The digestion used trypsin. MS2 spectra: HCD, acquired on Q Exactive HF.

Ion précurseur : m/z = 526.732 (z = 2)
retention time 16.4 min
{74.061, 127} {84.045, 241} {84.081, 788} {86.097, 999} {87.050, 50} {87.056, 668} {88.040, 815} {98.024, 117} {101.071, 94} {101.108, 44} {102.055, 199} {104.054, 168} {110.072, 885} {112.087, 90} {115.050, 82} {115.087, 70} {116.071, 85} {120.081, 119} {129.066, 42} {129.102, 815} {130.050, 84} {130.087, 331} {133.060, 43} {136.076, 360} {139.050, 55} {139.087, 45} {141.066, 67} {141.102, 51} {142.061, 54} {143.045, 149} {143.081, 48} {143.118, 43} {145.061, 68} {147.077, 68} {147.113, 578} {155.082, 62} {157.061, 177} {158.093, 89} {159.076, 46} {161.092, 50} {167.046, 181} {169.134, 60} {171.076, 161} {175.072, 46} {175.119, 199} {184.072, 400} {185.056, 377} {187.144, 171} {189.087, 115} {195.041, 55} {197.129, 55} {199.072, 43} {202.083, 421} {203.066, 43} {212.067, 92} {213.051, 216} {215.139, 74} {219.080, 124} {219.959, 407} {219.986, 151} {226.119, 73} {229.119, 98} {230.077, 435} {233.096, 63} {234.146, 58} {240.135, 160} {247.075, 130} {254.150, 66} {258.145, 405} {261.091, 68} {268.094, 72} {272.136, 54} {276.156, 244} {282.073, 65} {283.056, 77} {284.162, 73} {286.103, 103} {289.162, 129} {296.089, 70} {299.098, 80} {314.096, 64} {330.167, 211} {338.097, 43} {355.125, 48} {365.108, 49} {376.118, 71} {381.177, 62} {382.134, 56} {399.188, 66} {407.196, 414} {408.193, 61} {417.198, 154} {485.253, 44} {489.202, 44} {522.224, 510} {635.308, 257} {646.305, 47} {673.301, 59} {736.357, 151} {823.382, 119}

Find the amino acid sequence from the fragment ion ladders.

Precursor neutral mass is 1051.449 Da (m/z 526.732, charge state 2+).

The y ladder begins at 19.018 (water plus a proton) and is read from the C-terminus:
y1 147.113: +128.095 = K
y2 276.156: +129.043 = E
y3 407.196: +131.040 = M
y4 522.224: +115.028 = D
y5 635.308: +113.084 = L/I
y6 736.357: +101.049 = T
y7 823.382: +87.025 = S
MH+ exceeds the last y ion by 229.07, corresponding to maybe D + N; order not shown

Together the steps give [gap 229.07]STLDMEK, with each open stretch written as its mass. Any L could be I.

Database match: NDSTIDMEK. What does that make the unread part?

ND weighs 229.070, for the gap of 229.07.
Its calculated mass is 1051.449 Da, and the precursor gives 1051.449.

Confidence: 99%
Peaks accounted for:
| m/z | ion |
|---|---|
| 74.061 | immonium T |
| 84.045 | immonium E-H2O |
| 84.081 | immonium K-NH3 |
| 86.097 | immonium L/I |
| 87.056 | a1 |
| 88.040 | immonium D |
| 101.108 | immonium K |
| 102.055 | immonium E |
| 104.054 | immonium M |
| 129.102 | y1-H2O |
| 130.087 | y1-NH3 |
| 147.113 | y1 |
| 202.083 | a2 |
| 212.067 | b2-H2O |
| 213.051 | b2-NH3 |
| 230.077 | b2 |
| 258.145 | y2-H2O |
| 276.156 | y2 |
| 299.098 | b3-H2O |
| 330.167 | int. TID |
| 376.118 | int. DME |
| 407.196 | y3 |
| 417.198 | int. DSTI |
| 489.202 | int. IDME |
| 522.224 | y4 |
| 635.308 | y5 |
| 736.357 | y6 |
| 823.382 | y7 |